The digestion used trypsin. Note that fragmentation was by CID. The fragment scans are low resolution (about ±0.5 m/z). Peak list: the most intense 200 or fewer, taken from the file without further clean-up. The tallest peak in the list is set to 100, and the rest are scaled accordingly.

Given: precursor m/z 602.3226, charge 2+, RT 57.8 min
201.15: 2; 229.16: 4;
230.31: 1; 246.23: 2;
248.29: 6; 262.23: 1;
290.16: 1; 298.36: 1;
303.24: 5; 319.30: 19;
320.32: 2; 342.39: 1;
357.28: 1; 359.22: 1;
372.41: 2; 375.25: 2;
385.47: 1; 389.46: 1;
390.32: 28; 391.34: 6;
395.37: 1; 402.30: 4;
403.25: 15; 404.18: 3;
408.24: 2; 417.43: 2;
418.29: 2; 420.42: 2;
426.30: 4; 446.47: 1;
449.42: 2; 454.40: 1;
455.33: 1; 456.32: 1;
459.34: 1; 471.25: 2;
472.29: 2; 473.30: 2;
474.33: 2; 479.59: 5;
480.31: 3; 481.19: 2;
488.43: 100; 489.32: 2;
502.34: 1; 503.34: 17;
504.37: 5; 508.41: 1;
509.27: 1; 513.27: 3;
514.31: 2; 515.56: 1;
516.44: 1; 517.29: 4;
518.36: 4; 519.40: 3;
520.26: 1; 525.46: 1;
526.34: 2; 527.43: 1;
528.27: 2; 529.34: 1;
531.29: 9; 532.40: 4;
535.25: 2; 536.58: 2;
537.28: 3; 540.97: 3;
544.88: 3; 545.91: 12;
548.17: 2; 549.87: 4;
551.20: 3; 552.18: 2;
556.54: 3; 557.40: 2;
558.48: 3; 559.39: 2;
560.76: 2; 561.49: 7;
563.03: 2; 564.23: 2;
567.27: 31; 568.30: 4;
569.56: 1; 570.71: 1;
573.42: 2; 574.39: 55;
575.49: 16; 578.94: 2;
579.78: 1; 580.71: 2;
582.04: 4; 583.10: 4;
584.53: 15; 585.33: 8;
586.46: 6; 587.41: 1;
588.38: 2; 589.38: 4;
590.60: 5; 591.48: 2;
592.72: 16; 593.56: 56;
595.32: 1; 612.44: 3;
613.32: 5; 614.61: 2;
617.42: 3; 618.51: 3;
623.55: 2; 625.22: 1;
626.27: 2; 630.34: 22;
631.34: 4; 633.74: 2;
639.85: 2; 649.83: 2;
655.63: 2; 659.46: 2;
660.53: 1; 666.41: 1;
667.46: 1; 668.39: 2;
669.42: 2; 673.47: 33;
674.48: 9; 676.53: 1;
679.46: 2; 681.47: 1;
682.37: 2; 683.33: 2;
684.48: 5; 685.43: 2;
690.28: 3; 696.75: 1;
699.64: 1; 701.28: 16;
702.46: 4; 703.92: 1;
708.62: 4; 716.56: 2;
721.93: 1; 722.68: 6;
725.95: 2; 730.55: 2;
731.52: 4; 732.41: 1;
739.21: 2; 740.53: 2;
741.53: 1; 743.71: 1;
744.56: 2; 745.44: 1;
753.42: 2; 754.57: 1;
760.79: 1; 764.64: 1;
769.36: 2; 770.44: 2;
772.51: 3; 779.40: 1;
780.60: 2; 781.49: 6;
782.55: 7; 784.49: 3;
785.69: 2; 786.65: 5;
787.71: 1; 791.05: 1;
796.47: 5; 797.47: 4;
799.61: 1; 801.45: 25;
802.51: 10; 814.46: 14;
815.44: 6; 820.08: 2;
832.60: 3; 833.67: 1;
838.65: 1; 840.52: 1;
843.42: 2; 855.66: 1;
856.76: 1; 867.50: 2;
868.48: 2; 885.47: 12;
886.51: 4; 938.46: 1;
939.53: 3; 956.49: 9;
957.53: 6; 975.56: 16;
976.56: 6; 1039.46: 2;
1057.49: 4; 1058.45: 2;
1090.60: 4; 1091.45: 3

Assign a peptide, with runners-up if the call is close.
LDC(pam)QVALAATK (fairly high, 90%)

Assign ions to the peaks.
y9^2+ 488.43; precursor-H2O^2+ 593.56; y6 574.39; y7 673.47; y4 390.32; y8 801.45; b5 630.34; y3 319.30; y5 503.34; y9 975.56; b6 701.28; y6 M+1 575.49; b3 403.25; b7 814.46; b8 885.47; y10^2+ 545.91; y8 M+1 802.51; y7 M+1 674.48; b9 956.49; b4 531.29; b7 M+1 815.44; y2 248.29; y9 M+1 976.56; y4 M+1 391.34; b7-H2O 796.47; b5-NH3 613.32; y5 M+1 504.37; b6 M+1 702.46; y10 1090.60; b2 229.16; b10 1057.49; b4 M+1 532.40; b8 M+1 886.51; b5 M+1 631.34; y8-NH3 784.49; b3 M+1 404.18; b4-H2O 513.27; y10 M+1 1091.45; b9-NH3 939.53; b8-NH3 868.48; b6-H2O 683.33; y8-NH3 M+1 785.69; b10 M+1 1058.45

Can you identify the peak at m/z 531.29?
It is b4 at m/z 531.29: the first 4 residues (LDCQ), charge 1+.

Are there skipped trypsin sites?
No missed sites.

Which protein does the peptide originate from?
ATP synthase subunit b (A0A8W8J0D1), residues 333 to 343; it is shared, with other genes numbering 9.